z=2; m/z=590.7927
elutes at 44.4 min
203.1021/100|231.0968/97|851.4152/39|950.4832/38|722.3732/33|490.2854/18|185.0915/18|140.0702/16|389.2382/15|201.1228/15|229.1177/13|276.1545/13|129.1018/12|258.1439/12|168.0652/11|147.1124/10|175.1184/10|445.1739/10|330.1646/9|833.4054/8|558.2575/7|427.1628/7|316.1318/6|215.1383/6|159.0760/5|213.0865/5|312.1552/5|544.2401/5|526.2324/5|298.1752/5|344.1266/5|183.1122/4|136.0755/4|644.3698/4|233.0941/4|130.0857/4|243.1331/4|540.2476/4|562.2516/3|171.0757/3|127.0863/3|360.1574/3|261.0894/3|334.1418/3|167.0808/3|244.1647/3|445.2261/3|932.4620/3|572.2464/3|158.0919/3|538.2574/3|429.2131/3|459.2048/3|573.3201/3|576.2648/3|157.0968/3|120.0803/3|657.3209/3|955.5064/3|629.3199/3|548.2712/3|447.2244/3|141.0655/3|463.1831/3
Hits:
- TEVEMTTLEK, 0.99
Modified residues: none | Molecular formula: C49H85N11O20S | Calculated monoisotopic mass: 1179.5693 Da | Mass error: +1.3 ppm | Intensity explained: 74% | Source protein: Hypoxia up-regulated protein 1 (HYOU1, Q9Y4L1) | Position in protein: 850-859 | Protein's organism: Homo sapiens | Order not shown by the fragments: T1-E2, M5-T6
Fragment assignments:
m/z 147.1124: y1
m/z 276.1545: y2
m/z 389.2382: y3
m/z 490.2854: y4
m/z 722.3732: y6
m/z 851.4152: y7
m/z 950.4832: y8
m/z 231.0968: b2
m/z 330.1646: b3
m/z 459.2048: b4
m/z 129.1018: y1-H2O
m/z 130.0857: y1-NH3
m/z 258.1439: y2-H2O
m/z 573.3201: y5-H2O
m/z 833.4054: y7-H2O
m/z 213.0865: b2-H2O
m/z 312.1552: b3-H2O
m/z 203.1021: a2
m/z 201.1228: int EV-CO
m/z 215.1383: int TL
m/z 229.1177: int EV
m/z 233.0941: int MT
m/z 243.1331: int LE
m/z 261.0894: int EM
m/z 316.1318: int MTT-H2O
m/z 334.1418: int MTT
m/z 360.1574: int VEM
m/z 445.2261: int TTLE
m/z 447.2244: int MTTL
m/z 463.1831: int EMTT

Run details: Organism: Homo sapiens. Sample details: clinical group: histologically normal; time: adult; material: gallbladder; extract: basic reversed-phase peptide fractionation; method: basic reversed-phase fractionation, LTQ Orbitrap Elite; fraction: 16. The fragments were produced by HCD.